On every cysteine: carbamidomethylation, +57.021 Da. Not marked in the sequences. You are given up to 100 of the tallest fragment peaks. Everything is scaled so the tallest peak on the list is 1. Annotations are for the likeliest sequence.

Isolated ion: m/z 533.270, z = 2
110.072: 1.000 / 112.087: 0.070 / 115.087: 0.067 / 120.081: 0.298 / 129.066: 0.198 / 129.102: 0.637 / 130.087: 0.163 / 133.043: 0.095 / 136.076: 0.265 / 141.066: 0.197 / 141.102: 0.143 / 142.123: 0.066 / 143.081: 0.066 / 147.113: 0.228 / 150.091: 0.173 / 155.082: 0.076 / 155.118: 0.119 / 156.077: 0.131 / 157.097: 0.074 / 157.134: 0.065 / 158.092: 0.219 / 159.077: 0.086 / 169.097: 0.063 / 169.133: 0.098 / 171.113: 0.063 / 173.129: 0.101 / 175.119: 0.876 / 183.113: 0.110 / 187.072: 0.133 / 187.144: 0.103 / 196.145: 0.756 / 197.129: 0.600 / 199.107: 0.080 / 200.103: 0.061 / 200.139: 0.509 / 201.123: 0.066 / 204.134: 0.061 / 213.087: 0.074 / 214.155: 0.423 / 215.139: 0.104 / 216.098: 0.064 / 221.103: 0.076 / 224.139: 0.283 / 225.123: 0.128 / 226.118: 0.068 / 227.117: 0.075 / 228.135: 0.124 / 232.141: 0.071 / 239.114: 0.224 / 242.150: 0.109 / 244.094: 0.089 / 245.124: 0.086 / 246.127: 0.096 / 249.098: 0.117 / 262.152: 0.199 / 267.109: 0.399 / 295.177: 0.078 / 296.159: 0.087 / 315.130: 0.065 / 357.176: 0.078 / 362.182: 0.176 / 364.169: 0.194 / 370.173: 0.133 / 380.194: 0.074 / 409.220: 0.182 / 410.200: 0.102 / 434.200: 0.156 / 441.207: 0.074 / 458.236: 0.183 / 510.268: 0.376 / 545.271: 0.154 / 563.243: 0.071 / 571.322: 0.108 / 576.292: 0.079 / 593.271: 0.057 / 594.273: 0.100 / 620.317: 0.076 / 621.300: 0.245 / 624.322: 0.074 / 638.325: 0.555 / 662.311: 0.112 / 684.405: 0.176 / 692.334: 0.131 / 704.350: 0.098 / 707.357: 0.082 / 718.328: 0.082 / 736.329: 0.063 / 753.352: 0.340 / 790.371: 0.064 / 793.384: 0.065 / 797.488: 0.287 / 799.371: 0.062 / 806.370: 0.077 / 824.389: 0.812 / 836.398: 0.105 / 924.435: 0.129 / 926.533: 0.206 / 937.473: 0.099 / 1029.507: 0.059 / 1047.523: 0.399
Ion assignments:
  175.119 y1 +R
  262.152 y2 +S
  409.220 y3 +F
  510.268 y4 +T
  638.325 y5 +Q
  753.352 y6 +D
  824.389 y7 +A
  937.473 y8 +L
  242.150 b2 +QL
  158.092 y1-NH3
  245.124 y2-NH3
  620.317 y5-H2O
  621.300 y5-NH3
  736.329 y6-NH3
  224.139 b2-H2O
  225.123 b2-NH3
  295.177 b3-H2O
  296.159 b3-NH3
  410.200 b4-H2O
  214.155 a2
  315.130 int ADQ
  112.087 imm R-NH3
  120.081 imm F
Plausible peptides: {"QLADQTFSR": 0.99}
Theoretical neutral mass: 1064.5251 Da | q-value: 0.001 | Measured neutral mass: 1064.525 Da

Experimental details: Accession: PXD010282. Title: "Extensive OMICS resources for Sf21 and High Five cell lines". Species in the dataset: Spodoptera frugiperda and Trichoplusia ni. The sample: strain: Sf21; material: cells; extract: tryptic peptides, high pH reversed-phase prefractionated; method: MaxQuant Andromeda peak list, HCD FTMS. The protein sample was treated with trypsin for digestion. Multiply charged fragments may be listed at their singly charged m/z, since the data were charge-deconvoluted.